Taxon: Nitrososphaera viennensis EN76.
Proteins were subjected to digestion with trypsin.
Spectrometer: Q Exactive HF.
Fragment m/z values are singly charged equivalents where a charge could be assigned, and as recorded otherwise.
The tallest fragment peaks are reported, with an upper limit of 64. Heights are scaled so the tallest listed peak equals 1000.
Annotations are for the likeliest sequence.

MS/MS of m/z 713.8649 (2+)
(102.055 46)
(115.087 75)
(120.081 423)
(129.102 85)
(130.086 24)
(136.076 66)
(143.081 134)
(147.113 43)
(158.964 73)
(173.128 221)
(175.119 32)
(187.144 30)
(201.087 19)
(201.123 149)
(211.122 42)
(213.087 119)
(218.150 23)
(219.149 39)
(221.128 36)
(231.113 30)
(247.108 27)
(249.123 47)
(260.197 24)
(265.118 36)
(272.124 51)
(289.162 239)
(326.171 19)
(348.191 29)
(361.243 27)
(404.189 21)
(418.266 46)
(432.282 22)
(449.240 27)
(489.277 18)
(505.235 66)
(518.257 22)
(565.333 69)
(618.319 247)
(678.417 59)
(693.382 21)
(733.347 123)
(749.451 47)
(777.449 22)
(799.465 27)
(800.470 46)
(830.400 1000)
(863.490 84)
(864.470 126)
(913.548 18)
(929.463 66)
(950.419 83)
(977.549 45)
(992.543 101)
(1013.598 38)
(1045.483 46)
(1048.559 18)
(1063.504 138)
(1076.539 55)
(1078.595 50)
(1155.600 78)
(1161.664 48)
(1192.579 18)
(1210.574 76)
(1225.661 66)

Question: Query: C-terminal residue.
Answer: Residue: lysine (K).

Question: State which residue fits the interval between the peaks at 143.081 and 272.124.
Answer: For a gap of 129.043, the match is glutamate (E), with residue mass 129.043.

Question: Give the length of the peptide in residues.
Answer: Residues: 13.

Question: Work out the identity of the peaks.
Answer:
  102.055 Imm-E
  115.087 a(2)
  120.081 Imm-F
  129.102 y(1)-H2O
  130.086 y(1)-NH3
  136.076 Imm-Y
  143.081 b(2)
  147.113 y(1)
  201.123 y(2)-NH3
  218.150 y(2)
  272.124 b(3)
  348.191 internal IFS
  418.266 y(4)
  565.333 y(5)
  678.417 y(6)
  749.451 y(7)
  863.490 y(8)
  992.543 y(9)
  1155.600 y(10)

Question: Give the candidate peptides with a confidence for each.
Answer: AAEYENAIFSLAK (confidence 0.99)

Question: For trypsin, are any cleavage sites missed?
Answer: No missed sites.

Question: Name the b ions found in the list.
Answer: b2 and b3.

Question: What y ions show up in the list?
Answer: y1, y2, y4, y5, y6, y7, y8, y9 and y10.